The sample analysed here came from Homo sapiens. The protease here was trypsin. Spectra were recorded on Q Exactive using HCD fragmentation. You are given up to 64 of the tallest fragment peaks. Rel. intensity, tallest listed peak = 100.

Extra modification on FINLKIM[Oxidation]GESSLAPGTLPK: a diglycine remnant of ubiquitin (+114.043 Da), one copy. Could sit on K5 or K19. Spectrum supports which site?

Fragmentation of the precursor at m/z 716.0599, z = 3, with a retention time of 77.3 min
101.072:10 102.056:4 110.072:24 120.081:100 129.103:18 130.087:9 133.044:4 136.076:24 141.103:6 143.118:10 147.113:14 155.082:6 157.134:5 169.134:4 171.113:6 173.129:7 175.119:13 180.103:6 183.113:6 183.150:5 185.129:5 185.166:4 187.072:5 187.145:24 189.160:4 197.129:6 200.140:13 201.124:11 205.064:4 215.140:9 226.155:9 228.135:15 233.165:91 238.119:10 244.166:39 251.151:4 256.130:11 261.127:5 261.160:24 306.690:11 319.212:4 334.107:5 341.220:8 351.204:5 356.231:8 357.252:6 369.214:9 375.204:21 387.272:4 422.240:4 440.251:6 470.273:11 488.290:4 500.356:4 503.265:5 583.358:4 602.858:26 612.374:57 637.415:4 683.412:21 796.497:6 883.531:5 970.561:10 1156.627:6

The site of modification is K5; the peptide is FINLK[GG]IM[Oxidation]GESSLAPGTLPK. Take y2 at 244.166, y6 at 612.374 and y7 at 683.412: this evidence fits K5 and not K19.

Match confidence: very strong
Annotated peaks: 147.113: y1 | 244.166: y2 | 357.252: y3 | 612.374: y6 | 306.690: y6^2+ | 683.412: y7 | 796.497: y8 | 883.531: y9 | 970.561: y10 | 1156.627: y12 | 261.160: b2 | 375.204: b3 | 488.290: b4 | 129.103: y1-18 | 130.087: y1-17 | 226.155: y2-18 | 470.273: b4-18 | 233.165: a2 | 155.082: int PG | 157.134: int LA-28 | 173.129: int SL-28 | 183.113: int SL-18 | 185.129: int LA | 187.072: int GE | 187.145: int TL-28 | 197.129: int TL-18 | 200.140: int IN-28 | 201.124: int SL | 205.064: int M[Oxidation]G | 215.140: int TL | 228.135: int IN | 238.119: int PGT-18 | 256.130: int PGT | 261.127: int IM[Oxidation] | 334.107: int M[Oxidation]GE | 341.220: int INL | 356.231: int LK[GG] | 369.214: int SLAP | 503.265: int K[GG]IM[Oxidation] | 583.358: int INLK[GG] | 102.056: imm(E) | 120.081: imm(F)